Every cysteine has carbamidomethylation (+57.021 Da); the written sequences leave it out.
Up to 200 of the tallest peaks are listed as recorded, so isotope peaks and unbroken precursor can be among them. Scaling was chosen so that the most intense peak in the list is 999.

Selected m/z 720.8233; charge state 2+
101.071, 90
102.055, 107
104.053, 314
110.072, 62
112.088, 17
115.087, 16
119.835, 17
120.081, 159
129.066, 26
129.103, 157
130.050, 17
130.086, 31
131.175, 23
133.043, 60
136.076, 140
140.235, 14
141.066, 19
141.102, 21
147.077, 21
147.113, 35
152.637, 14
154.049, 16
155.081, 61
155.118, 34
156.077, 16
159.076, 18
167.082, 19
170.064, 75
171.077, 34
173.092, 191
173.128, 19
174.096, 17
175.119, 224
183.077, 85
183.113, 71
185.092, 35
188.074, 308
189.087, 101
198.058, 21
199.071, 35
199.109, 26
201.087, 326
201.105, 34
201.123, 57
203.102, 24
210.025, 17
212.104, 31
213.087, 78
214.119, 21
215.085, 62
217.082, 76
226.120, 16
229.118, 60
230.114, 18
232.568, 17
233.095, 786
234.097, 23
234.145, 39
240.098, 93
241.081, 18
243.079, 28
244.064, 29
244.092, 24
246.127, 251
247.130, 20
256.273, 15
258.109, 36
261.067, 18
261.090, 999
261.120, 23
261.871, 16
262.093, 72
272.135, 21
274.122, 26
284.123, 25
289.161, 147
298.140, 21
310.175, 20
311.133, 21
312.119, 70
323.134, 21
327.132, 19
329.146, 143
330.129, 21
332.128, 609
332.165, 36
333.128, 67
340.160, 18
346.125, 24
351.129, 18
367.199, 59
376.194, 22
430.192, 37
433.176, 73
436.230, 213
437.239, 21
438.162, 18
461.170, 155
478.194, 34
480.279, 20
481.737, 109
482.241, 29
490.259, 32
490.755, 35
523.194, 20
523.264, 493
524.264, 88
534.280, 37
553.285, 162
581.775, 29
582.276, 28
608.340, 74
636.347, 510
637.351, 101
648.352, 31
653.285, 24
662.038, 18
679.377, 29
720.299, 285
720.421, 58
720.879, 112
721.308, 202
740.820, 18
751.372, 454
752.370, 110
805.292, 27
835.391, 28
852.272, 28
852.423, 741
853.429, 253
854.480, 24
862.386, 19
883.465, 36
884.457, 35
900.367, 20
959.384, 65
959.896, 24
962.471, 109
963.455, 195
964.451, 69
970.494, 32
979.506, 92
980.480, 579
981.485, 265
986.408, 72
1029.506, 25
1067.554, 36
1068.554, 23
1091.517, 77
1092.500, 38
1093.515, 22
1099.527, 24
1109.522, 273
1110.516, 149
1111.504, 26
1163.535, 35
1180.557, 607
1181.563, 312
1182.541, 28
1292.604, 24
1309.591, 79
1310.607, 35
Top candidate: MEAEQTDLSFNR
ID confidence: 99%
Modified residues: none; Formula: C59H93N17O23S; Calculated mass: 1439.6351 Da; Mass error: -2.1 ppm; Neutral mass: 1439.632 Da
Fragment assignments:
175.119 → y1
289.161 → y2
436.230 → y3
523.264 → y4
636.347 → y5
751.372 → y6
376.194 → y6^2
852.423 → y7
980.480 → y8
1109.522 → y9
1180.557 → y10
1309.591 → y11
261.090 → b2
332.128 → b3
461.170 → b4
272.135 → y2-17
835.391 → y7-17
962.471 → y8-18
963.455 → y8-17
481.737 → y8-18^2
1091.517 → y9-18
1092.500 → y9-17
1163.535 → y10-17
581.775 → y10-18^2
243.079 → b2-18
233.095 → a2
433.176 → a4
173.092 → int(EA-28)
173.128 → int(LS-28)
183.077 → int(EA-18)
183.113 → int(LS-18)
189.087 → int(TD-28)
199.071 → int(TD-18)
201.087 → int(EA)
201.123 → int(LS)
212.104 → int(QT-18)
217.082 → int(TD)
229.118 → int(DL)
230.114 → int(QT)
240.098 → int(EQ-18)
258.109 → int(EQ)
311.133 → int(AEQ-18)
312.119 → int(EAE-18)
329.146 → int(AEQ)
330.129 → int(EAE)
430.192 → int(AEQT)
101.071 → immonium Q
102.055 → immonium E
104.053 → immonium M
112.088 → immonium R-17
120.081 → immonium F
174.096 → int(EA-28)+i
234.097 → a2+i
262.093 → b2+i
333.128 → b3+i
482.241 → y8-18^2+i
524.264 → y4+i
582.276 → y10-18^2+i
637.351 → y5+i
752.370 → y6+i
853.429 → y7+i
964.451 → y8-17+i
981.485 → y8+i
1110.516 → y9+i
1181.563 → y10+i

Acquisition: Species sampled: Felis catus. Experimental condition: strain: domestic short hair; material: kidney; health: AA amyloidosis with renal failure; setting: animal shelter. Digested with trypsin. These are HCD spectra acquired on Q Exactive.